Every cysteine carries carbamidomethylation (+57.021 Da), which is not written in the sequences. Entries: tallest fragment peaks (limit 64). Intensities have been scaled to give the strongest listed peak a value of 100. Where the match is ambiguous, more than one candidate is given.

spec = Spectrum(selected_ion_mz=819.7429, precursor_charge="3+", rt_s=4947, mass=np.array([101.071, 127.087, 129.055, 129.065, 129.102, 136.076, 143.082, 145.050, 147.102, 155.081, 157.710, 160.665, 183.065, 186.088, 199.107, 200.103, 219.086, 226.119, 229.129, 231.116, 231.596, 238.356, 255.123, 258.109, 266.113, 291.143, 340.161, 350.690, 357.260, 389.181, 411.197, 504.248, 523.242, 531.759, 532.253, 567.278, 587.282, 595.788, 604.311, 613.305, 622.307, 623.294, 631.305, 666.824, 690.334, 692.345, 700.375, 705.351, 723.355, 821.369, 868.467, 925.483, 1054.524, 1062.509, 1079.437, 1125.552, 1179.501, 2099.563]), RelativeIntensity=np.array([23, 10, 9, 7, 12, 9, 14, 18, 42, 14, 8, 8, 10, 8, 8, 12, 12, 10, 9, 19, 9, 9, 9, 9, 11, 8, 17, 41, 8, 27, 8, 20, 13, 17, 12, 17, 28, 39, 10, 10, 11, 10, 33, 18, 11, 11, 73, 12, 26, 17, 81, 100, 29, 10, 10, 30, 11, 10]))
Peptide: QGWHLTPGGQAGAAAEGPAPVASGGGR
Certainty: high, 99%
Modified residues: none | Mass error: +5.0 ppm | Explained intensity: 65% | Backbone bonds with an ion: 13 of 26 | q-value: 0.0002
Matched peaks: 101.071 is a1, 127.087 is int PG-CO, 129.065 is int AG, 143.082 is int AA, 155.081 is int PG, 186.088 is b2, 199.107 is int TP, 200.103 is int QA, 226.119 is int GPA, 258.109 is int AEG, 340.161 is int PGGQ, 350.690 is y8^2, 411.197 is int PGGQA, 504.248 is y6, 523.242 is b10-NH3^2, 531.759 is b10^2, 567.278 is b11^2, 595.788 is b12^2, 622.307 is b5, 631.305 is b13^2, 666.824 is b14^2, 700.375 is y8, 705.351 is b6-H2O, 723.355 is b6, 868.467 is y10, 925.483 is y11, 1054.524 is y12, 1062.509 is b10, 1125.552 is y13

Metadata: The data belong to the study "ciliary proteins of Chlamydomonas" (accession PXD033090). Derived from Chlamydomonas reinhardtii. Experimental condition: strain: 21gr (CC-1690, mt+); genotype: wild type; material: cilia. The proteins underwent trypsin digestion. Instrument = Q Exactive HF; fragmentation = HCD.